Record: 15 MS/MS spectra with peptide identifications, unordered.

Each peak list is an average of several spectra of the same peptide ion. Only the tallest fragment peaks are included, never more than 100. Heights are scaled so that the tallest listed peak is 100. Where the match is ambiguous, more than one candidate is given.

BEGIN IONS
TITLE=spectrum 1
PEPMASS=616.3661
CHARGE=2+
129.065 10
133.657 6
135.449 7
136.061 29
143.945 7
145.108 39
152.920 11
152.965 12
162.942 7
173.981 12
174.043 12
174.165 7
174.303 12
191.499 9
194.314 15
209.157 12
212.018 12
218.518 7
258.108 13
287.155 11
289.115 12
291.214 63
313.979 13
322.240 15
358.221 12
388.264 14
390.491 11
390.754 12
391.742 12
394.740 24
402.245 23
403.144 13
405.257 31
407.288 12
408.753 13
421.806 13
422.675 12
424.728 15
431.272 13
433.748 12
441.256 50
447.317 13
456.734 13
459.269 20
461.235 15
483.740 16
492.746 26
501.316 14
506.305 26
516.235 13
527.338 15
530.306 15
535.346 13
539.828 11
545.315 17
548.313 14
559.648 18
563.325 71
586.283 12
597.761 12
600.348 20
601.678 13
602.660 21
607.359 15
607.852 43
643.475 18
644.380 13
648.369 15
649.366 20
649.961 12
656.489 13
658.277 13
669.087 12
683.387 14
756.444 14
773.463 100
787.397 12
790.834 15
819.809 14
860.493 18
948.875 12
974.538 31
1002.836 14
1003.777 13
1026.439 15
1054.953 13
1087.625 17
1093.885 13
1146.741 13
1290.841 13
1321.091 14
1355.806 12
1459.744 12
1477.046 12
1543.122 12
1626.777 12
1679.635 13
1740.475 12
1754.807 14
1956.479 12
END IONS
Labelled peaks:
145.108  intact tag
291.214  y1
405.257  y2
431.272  a3
441.256  b3-H2O
459.269  b3
506.305  y3
545.315  y4-H2O
563.325  y4
607.359  p-H2O++
607.852  p-NH3++
773.463  y6
860.493  y7
974.538  y8
Sequence: (itraq4)-INSPIGTNK(itraq4)
Conf.: 99%
Competing matches: none close

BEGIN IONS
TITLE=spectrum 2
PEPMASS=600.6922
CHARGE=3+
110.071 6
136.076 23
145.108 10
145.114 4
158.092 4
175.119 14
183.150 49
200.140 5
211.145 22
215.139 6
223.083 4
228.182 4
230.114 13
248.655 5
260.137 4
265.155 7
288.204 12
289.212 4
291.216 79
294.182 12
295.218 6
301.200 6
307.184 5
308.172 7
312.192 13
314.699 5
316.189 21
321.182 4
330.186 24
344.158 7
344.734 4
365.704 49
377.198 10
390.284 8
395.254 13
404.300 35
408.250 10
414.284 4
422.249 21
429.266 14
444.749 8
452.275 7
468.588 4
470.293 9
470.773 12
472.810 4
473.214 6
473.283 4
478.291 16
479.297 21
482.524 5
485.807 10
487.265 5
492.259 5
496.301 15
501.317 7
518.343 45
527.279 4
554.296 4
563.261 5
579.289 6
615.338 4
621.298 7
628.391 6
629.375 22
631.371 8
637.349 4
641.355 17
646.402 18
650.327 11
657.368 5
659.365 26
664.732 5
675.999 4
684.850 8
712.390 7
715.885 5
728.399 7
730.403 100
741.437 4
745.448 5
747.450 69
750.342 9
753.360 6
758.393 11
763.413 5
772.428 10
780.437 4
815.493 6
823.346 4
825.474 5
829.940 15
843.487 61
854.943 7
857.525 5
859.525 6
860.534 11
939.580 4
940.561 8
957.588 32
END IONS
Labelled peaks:
110.071  immonium H
136.076  immonium Y
145.108  intact tag
183.150  int LP-CO
211.145  int LP
215.139  int IT
230.114  int TQ
248.655  b3++
291.216  y1
294.182  int PIT-H2O
312.192  int PIT
321.182  b4-H2O++
330.186  b4++
344.158  int TQN
365.704  b5++
395.254  b2
404.300  y2
422.249  b6++
470.293  y7-H2O++
470.773  b7++
473.214  int HTYA
478.291  b3-H2O
479.297  y7++
496.301  b3
501.317  y3-NH3
518.343  y3
554.296  int PITQN
628.391  y4-H2O
629.375  y4-NH3
631.371  a4
641.355  b4-H2O
646.402  y4
659.365  b4
712.390  b5-H2O
730.403  b5
747.450  y5
815.493  a6
825.474  b6-H2O
843.487  b6
860.534  y6
939.580  y7-H2O
957.588  y7
Sequence: (itraq4)-LHTYALPITQNIK(itraq4)
Conf.: 99%
Competing matches: none close

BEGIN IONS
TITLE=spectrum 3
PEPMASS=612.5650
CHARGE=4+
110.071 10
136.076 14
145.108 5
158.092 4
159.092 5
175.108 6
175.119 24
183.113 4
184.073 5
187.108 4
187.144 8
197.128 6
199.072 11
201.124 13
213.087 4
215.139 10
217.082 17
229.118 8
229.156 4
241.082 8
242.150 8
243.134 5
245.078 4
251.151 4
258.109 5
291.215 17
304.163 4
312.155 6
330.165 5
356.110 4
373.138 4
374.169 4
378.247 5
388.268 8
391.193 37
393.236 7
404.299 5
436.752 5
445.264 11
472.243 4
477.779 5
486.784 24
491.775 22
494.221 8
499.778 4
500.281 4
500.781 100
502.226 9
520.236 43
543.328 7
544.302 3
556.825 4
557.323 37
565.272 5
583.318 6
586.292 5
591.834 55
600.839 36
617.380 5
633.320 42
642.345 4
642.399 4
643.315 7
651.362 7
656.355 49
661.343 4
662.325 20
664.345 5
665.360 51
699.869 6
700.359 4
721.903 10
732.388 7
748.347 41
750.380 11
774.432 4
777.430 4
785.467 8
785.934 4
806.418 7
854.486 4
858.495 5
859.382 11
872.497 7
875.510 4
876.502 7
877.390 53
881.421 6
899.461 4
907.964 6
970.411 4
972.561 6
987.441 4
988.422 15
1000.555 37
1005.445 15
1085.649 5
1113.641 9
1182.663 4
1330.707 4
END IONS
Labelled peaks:
145.108  intact tag
158.092  y1-NH3
175.119  y1
183.113  int IS-H2O
199.072  int ES-H2O
201.124  int IS
215.139  int EL-CO
217.082  int ES
229.118  int DL
242.150  int QI
243.134  int EL
245.078  int ED
258.109  int QE
304.163  y2
312.155  int LES-H2O
330.165  int LES
373.138  int QED
374.169  y3-NH3
391.193  y3
393.236  b5++
436.752  b6++
491.775  b7-H2O++
494.221  y8-H2O++
500.781  b7++
502.226  y4-H2O
520.236  y4
557.323  b8++
591.834  b9-H2O++
600.839  b9++
633.320  y5
656.355  b10-H2O++
665.360  b10++
721.903  b11++
748.347  y6
785.467  b5
785.934  b12++
854.486  b6-H2O
859.382  y7-H2O
872.497  b6
877.390  y7
899.461  b14-NH3++
907.964  b14++
972.561  a7
987.441  y8-H2O
988.422  y8-NH3
1000.555  b7
1005.445  y8
1085.649  a8
1113.641  b8
1182.663  b9-H2O
Sequence: (itraq4)-IRELESQISELQEDLESER
Conf.: 99%
Competing matches: none close

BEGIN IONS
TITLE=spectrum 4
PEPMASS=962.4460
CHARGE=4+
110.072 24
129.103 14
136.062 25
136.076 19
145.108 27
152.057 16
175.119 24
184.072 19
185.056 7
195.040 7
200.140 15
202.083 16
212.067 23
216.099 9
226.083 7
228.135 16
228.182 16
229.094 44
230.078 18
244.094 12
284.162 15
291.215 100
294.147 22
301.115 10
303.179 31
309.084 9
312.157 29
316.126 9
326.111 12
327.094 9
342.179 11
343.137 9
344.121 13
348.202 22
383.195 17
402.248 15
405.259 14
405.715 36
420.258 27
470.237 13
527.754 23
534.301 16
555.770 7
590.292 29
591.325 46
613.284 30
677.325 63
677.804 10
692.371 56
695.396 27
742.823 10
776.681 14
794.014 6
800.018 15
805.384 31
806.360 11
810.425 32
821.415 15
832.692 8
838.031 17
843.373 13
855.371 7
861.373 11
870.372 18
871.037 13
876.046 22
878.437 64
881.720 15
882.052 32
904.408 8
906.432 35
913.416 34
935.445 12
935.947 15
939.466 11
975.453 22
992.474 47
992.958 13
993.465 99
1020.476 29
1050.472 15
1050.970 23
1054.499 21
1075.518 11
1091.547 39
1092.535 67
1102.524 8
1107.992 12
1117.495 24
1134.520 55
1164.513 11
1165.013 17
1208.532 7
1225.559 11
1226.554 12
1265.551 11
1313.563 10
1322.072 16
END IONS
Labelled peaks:
136.076  immonium Y
145.108  intact tag
291.215  y1
301.115  int ENG
316.126  int NNS
342.179  int NNI
344.121  int DNN
348.202  b3++
402.248  y2-H2O
405.715  b4++
420.258  y2
470.237  b5++
534.301  y3
555.770  b7++
591.325  y4
613.284  b8++
677.804  b9++
692.371  y5
695.396  b3
776.681  b16+++
810.425  b4
821.415  y6
878.437  y7
881.720  b19+++
882.052  b19+++ iso1
935.445  b12++
935.947  b12++ iso1
939.466  b5
975.453  y8-NH3
992.474  y8
992.958  b13++
1050.472  b14++
1050.970  b14++ iso1
1091.547  y9
1164.513  b16++
1165.013  b16++ iso1
1208.532  b8-NH3
1225.559  b8
1226.554  b8 iso1
1313.563  b19-NH3++
1322.072  b19++
Sequence: (itraq4)-K(itraq4)YDDENGDEENK(itraq4)DDNNSNNIVNGETGNEK(itraq4)
Conf.: 99%
Competing matches: none close

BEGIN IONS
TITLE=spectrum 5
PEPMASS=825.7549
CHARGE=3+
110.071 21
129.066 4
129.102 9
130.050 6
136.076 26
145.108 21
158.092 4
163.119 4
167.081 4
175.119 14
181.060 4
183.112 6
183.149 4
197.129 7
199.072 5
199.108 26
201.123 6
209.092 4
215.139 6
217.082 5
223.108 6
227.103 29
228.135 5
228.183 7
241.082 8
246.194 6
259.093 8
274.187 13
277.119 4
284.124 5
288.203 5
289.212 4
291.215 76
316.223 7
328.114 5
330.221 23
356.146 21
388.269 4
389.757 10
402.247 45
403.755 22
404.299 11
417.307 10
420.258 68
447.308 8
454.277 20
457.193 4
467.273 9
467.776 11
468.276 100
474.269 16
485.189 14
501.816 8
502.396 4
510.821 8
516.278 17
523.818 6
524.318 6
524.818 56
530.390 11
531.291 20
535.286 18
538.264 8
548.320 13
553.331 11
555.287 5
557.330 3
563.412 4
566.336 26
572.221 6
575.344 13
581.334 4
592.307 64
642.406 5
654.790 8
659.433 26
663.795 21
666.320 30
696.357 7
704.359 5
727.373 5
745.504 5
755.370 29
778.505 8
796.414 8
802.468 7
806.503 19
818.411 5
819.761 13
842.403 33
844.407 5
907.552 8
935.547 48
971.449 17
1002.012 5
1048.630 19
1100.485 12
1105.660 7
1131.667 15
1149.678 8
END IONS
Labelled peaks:
136.076  immonium Y
145.108  intact tag
197.129  int LT-H2O
199.072  int ES-H2O
199.108  int TP
209.092  int PE-H2O
215.139  int LT
217.082  int ES
227.103  int PE
241.082  int EE-H2O
259.093  int EE
274.187  y1-NH3
277.119  int EF
291.215  y1
330.221  b3++
356.146  int PEE
402.247  y2-H2O
403.755  b4++
417.307  b1
420.258  y2
457.193  int TPEE
468.276  b5++
485.189  int PEEE
502.396  a2
524.818  b6++
530.390  b2
535.286  y3
566.336  b7-H2O++
572.221  int PEEES
575.344  b7++
592.307  y4
642.406  b3-NH3
654.790  y10-H2O++
659.433  b3
663.795  y10++
755.370  y5
778.505  a4
806.503  b4
819.761  p-H2O+++
842.403  y6
907.552  a5
935.547  b5
971.449  y7
1048.630  b6
1100.485  y8
1131.667  b7-H2O
1149.678  b7
Sequence: (itraq4)-K(itraq4)IEFELTPEEESYGDEK(itraq4)
Conf.: 99%
Competing matches: none close

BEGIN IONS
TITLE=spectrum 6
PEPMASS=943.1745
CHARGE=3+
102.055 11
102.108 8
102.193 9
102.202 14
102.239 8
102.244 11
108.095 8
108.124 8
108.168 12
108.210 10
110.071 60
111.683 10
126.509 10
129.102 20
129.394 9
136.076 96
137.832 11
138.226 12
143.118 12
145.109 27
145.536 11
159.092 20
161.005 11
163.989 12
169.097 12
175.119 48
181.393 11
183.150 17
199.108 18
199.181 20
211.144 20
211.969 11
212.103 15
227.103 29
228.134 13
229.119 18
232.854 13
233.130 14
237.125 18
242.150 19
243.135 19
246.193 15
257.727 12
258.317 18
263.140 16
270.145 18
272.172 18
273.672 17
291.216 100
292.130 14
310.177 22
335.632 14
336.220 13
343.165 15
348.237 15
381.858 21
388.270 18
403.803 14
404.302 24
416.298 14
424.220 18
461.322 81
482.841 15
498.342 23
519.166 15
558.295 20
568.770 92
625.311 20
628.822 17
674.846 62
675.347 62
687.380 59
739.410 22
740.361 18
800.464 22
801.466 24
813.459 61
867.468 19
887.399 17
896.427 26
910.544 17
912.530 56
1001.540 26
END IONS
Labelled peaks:
110.071  immonium H
136.076  immonium Y
145.109  intact tag
242.150  int LAG
291.216  y1
292.130  int AGY
404.302  y2
461.322  y3
568.770  b9++
625.311  b10++
674.846  b11++
675.347  b11++ iso1
739.410  y5
740.361  b12++
867.468  y7
Sequence: (itraq4)-LPDC(cam)ANSPHLVMAAIILAGYDGIK(itraq4)
Conf.: 90%
Competing matches: none close

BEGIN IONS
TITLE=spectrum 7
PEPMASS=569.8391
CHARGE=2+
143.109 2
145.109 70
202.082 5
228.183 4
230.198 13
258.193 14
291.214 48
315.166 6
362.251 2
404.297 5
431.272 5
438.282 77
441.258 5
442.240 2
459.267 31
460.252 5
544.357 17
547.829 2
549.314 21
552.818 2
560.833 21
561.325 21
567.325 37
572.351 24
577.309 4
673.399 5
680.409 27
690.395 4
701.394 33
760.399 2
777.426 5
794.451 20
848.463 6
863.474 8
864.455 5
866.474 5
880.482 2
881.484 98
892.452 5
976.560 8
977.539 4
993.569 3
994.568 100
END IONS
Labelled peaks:
145.109  intact tag
202.082  int SN
230.198  a1
258.193  b1
291.214  y1
315.166  int SNL
431.272  a3
438.282  y2
442.240  b3-NH3
459.267  b3
544.357  a4
549.314  y3-H2O
560.833  p-H2O++
561.325  p-NH3++
567.325  y3
572.351  b4
673.399  a5
680.409  y4
701.394  b5
777.426  y5-NH3
794.451  y5
848.463  b6
863.474  y6-H2O
864.455  y6-NH3
881.484  y6
Sequence: (itraq4)-LSNLEFK(itraq4)
Conf.: 99%
Competing matches: none close

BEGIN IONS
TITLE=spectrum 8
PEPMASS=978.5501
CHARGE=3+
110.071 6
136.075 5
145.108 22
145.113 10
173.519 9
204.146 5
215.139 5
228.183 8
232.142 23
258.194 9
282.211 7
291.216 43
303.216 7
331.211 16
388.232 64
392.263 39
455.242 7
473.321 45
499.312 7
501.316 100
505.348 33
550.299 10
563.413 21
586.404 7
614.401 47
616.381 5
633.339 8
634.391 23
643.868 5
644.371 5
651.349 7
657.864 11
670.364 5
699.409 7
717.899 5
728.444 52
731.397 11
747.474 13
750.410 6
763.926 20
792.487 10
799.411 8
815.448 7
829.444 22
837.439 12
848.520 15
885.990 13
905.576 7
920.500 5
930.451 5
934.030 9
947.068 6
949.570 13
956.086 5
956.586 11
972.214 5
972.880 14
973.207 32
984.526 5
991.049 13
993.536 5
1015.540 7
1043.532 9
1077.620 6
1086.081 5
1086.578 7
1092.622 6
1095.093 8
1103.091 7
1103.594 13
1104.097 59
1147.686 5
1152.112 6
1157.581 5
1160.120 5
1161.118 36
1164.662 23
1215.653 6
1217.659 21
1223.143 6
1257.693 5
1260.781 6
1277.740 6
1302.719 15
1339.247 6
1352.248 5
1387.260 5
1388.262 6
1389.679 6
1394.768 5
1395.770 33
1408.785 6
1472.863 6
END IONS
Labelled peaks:
136.075  immonium Y
145.108  intact tag
258.194  b1
282.211  y2++
291.216  y1
331.211  y3-NH3++
388.232  y4-NH3++
550.299  b3
563.413  y2
633.339  b4-H2O
651.349  b4
657.864  b8++
731.397  b9++
750.410  b5
792.487  y4
837.439  b11++
905.576  y5
972.880  p-NH3+++
973.207  p-NH3+++ iso1
1092.622  y14++
1147.686  y7
1260.781  y8
1472.863  y10
Sequence: (itraq4)-LYETVYEK(itraq4)FPDILEINDK(itraq4)K(itraq4)
Conf.: 99%
Competing matches: none close

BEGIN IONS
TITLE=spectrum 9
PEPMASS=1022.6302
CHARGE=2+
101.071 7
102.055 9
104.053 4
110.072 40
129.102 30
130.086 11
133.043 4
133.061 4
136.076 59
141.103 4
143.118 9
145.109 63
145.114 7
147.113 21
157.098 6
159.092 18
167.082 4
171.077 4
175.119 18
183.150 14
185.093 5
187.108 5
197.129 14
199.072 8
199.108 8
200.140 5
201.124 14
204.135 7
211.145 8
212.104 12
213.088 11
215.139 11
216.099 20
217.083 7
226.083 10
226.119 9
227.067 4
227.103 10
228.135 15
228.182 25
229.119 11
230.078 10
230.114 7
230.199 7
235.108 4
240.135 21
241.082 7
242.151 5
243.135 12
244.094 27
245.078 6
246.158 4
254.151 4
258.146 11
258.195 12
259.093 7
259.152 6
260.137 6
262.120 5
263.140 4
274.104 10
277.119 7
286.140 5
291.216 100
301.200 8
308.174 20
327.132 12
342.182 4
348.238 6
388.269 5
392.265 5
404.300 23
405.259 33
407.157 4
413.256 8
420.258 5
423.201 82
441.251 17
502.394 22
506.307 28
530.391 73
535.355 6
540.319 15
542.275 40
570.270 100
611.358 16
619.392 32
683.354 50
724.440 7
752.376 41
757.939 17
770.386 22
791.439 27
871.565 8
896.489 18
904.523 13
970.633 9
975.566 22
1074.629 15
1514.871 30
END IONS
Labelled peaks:
145.109  intact tag
230.199  a1
242.151  int ALG
258.195  b1
286.140  int LGD
291.216  y1
342.182  int PPF
405.259  y2
441.251  int PPFV
502.394  a2
506.307  y3
530.391  b2
535.355  b7++
540.319  int PPFVV
611.358  int PPFVVA
619.392  y4
757.939  y13++
791.439  y6
871.565  b5
904.523  y7
970.633  b6
975.566  y8
1074.629  y9
1514.871  y13
Sequence: (itraq4)-LK(itraq4)PPFVVALGDLTNK(itraq4)
Conf.: 99%
Competing matches: none close

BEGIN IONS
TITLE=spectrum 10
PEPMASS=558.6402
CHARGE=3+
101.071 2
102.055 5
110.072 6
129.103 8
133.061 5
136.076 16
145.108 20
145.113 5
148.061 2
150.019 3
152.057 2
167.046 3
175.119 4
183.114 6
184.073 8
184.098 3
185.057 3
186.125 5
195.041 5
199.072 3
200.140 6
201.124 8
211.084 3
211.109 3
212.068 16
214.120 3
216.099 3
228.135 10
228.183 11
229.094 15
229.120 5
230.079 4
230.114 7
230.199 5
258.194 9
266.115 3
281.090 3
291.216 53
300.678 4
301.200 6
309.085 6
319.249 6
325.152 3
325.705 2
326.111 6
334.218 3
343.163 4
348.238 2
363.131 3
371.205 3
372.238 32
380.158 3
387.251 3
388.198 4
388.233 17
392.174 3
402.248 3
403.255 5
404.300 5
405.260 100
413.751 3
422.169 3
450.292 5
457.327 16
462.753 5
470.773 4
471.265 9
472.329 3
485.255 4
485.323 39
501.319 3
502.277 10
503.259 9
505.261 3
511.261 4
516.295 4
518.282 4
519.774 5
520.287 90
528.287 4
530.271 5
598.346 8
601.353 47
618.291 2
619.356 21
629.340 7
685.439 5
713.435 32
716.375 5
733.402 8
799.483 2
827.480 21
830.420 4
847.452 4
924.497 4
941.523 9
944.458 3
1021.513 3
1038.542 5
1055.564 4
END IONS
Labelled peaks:
145.108  intact tag
186.125  int NV-CO
200.140  int NI-CO
201.124  int ID-CO
214.120  int NV
228.135  int NI
229.094  int NN
229.120  int ID
230.079  int DN
230.199  a1
258.194  b1
291.216  y1
343.163  int NID
372.238  b2
387.251  y2-H2O
388.233  y2-NH3
405.260  y2
457.327  a3
485.323  b3
502.277  y3-H2O
503.259  y3-NH3
520.287  y3
601.353  y4-H2O
619.356  y4
685.439  a5
713.435  b5
716.375  y5-NH3
733.402  y5
799.483  a6
827.480  b6
830.420  y6-NH3
924.497  b7-NH3
941.523  b7
944.458  y7-NH3
1038.542  b8-NH3
1055.564  b8
Sequence: (itraq4)-INIDINNNVDNK(itraq4)
Conf.: 99%
Competing matches: none close

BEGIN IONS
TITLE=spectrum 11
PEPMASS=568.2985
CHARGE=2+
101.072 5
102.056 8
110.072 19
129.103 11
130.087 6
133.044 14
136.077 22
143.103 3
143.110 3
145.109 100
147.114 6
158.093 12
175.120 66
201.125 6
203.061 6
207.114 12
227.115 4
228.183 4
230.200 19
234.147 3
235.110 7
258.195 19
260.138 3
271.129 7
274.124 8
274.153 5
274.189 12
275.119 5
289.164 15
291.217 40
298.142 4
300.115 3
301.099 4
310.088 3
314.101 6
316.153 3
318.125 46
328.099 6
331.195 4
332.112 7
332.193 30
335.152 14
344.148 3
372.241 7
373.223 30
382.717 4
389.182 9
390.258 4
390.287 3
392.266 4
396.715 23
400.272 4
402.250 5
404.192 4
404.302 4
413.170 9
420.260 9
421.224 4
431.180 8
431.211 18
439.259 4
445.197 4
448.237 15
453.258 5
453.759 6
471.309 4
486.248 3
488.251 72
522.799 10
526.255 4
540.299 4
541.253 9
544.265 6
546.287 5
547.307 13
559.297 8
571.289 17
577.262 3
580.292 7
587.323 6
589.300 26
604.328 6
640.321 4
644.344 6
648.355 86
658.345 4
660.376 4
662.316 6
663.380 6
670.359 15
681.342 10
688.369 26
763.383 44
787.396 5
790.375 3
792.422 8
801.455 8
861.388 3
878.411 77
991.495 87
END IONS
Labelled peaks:
133.044  immonium C(cam)
145.109  intact tag
158.093  y1-NH3
175.120  y1
201.125  int TV
230.200  a1
258.195  b1
274.124  int IC(cam)
274.153  y4++
298.142  int DTV-H2O
314.101  int DDT-H2O
316.153  int DTV
318.125  y2-NH3
332.112  int DDT
335.152  y2
373.223  b2
431.180  int DDTV
431.211  y3-NH3
448.237  y3
488.251  b3
547.307  y4
559.297  p-H2O++
571.289  b4-H2O
589.300  b4
648.355  y5
660.376  a5
670.359  b5-H2O
688.369  b5
763.383  y6
801.455  b6
861.388  y7-NH3
878.411  y7
Sequence: (itraq4)-IDDTVIC(cam)R
Conf.: 99%
Competing matches: none close

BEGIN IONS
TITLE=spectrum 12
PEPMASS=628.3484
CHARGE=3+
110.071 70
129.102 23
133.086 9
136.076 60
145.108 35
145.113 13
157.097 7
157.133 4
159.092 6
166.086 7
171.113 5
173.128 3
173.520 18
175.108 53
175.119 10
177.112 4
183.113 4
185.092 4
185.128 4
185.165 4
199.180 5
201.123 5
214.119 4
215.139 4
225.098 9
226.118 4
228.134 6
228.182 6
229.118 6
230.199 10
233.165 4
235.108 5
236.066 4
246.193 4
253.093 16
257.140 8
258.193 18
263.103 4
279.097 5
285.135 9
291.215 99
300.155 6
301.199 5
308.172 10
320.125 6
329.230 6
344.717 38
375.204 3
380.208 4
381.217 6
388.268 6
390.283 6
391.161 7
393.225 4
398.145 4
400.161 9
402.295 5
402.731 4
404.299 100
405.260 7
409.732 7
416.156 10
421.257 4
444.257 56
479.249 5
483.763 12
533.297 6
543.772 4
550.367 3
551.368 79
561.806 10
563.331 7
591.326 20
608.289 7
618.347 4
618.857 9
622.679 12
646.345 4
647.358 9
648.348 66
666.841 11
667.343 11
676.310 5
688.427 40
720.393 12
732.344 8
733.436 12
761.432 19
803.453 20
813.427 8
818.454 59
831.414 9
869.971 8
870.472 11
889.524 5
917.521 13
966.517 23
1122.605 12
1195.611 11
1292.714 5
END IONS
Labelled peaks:
110.071  immonium H
129.102  int GV-CO
136.076  immonium Y
145.108  intact tag
157.097  int GV
171.113  int GL
225.098  int DH-CO
228.134  int GLG
230.199  a1
235.108  int DF-CO
253.093  int DH
257.140  int HF-CO
258.193  b1
263.103  int DF
279.097  int YD
285.135  int HF
291.215  y1
320.125  int DFG
329.230  b2
344.717  y4++
375.204  int FGLG
391.161  int ADFG
393.225  y5-H2O++
400.161  int DHF
404.299  y2
416.156  int YDH
444.257  b3
483.763  y6++
533.297  y7++
551.368  y3
561.806  y8++
563.331  a4
591.326  b4
618.347  y9++
622.679  p-NH3+++
648.348  b5
666.841  b11++
667.343  b11++ iso1
688.427  y4
720.393  y11++
733.436  a6
761.432  b6
803.453  y5
813.427  y13++
818.454  b7
889.524  a8
917.521  b8
966.517  y6
1122.605  y8
1195.611  b10
1292.714  y10
Sequence: (itraq4)-IADFGLGVYDHFLK(itraq4)
Conf.: 99%
Competing matches: none close

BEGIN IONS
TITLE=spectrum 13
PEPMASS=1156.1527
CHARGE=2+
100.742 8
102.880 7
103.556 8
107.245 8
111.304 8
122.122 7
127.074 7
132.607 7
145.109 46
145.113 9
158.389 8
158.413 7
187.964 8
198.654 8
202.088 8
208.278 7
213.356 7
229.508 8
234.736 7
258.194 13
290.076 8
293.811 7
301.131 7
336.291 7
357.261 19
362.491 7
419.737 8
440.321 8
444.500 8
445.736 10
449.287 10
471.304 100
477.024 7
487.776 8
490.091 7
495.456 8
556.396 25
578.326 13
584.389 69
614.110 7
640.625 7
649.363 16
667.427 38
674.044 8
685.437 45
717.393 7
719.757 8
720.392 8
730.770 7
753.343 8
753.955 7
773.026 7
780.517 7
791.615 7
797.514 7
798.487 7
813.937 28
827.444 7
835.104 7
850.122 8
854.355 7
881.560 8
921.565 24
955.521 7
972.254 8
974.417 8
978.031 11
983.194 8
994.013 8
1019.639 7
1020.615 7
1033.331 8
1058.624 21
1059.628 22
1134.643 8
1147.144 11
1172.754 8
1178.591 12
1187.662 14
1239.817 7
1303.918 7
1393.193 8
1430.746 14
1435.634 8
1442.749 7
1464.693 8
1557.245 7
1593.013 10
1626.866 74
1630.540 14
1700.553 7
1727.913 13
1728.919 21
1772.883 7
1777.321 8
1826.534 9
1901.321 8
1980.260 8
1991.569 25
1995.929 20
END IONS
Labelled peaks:
145.109  intact tag
258.194  b1
357.261  b2
449.287  y3
471.304  b3
556.396  a4
578.326  y4
584.389  b4
649.363  y5
667.427  b5-H2O
685.437  b5
813.937  y12++
881.560  b7
921.565  y6
978.031  y15++
1058.624  y7
1059.628  y7 iso1
1147.144  p-H2O++
1187.662  y8
1430.746  y10
1626.866  y12
1727.913  y13
1728.919  y13 iso1
Sequence: (itraq4)-IVNITPVNEEHK(itraq4)AEASK(itraq4)
Conf.: 99%
Competing matches: none close

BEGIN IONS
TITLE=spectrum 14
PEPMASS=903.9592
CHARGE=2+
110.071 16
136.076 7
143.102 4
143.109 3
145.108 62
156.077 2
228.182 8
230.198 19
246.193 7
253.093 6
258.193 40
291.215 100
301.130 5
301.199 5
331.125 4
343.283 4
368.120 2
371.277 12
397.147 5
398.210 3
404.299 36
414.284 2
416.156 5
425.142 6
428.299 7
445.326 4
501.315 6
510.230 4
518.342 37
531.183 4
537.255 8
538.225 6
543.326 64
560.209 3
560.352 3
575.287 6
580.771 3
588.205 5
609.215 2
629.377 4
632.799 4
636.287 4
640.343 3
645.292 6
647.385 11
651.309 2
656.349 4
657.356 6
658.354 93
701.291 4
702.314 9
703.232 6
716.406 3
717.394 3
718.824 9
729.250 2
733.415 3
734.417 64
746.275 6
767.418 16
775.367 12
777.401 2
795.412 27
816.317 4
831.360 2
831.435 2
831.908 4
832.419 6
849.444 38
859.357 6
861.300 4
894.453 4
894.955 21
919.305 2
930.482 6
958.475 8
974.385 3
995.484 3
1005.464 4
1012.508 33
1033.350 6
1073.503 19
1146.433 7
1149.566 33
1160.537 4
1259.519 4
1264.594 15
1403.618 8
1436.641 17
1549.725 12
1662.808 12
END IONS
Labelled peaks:
110.071  immonium H
136.076  immonium Y
145.108  intact tag
230.198  a1
253.093  int DH
258.193  b1
291.215  y1
301.130  int HY
331.125  int SEN
343.283  a2
368.120  int DDH
371.277  b2
398.210  b6++
404.299  y2
416.156  int DHY
425.142  int GDDH
428.299  b3
501.315  y3-NH3
518.342  y3
531.183  int DDHY
537.255  b8++
543.326  b4
575.287  y8++
580.771  b9++
629.377  y4-H2O
632.799  y9++
636.287  b10-H2O++
640.343  b5-H2O
645.292  b10++
647.385  y4
658.354  b5
702.314  b11++
716.406  y5-H2O
717.394  y5-NH3
718.824  y11++
734.417  y5
767.418  a6
775.367  y12++
777.401  b6-H2O
795.412  b6
831.435  y6-H2O
832.419  y6-NH3
849.444  y6
894.955  p-H2O++
930.482  a7
958.475  b7
995.484  y7-NH3
1012.508  y7
1073.503  b8
1149.566  y8
1160.537  b9
1264.594  y9
1403.618  b11
1436.641  y11
1549.725  y12
Sequence: (itraq4)-LIGDDHYDSENIK(itraq4)
Conf.: 99%
Competing matches: none close

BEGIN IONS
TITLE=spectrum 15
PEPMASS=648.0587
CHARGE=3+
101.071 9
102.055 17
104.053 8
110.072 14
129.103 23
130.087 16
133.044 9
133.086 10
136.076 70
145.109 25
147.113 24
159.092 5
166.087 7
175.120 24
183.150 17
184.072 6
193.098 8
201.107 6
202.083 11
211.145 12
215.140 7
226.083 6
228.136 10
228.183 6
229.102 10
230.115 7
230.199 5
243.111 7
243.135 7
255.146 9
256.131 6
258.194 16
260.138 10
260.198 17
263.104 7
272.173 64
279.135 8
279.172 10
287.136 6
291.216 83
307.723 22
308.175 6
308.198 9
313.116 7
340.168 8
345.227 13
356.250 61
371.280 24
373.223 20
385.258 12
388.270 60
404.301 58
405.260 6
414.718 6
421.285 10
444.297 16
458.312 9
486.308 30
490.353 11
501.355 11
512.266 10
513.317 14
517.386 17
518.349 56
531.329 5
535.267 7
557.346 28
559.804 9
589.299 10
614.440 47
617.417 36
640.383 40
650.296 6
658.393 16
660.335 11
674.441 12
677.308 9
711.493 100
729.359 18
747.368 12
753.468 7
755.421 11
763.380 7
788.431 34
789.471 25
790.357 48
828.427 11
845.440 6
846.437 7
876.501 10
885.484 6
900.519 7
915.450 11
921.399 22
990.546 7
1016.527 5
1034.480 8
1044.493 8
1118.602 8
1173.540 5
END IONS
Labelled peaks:
101.071  immonium Q
145.109  intact tag
230.199  a1
258.194  b1
291.216  y1
307.723  y4++
308.198  int LPP
356.250  y5++
371.280  b2
404.301  y2
421.285  int LPPI
490.353  a3
517.386  y3
518.349  b3
614.440  y4
617.417  b4
674.441  b5
711.493  y5
789.471  b6
876.501  b7
990.546  b8
1118.602  b9
Sequence: (itraq4)-IIFVGDSNQLPPIIK(itraq4)
Conf.: 99%
Competing matches: none close

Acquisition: The sample under study is from Plasmodium falciparum. Which fragmentation method? HCD.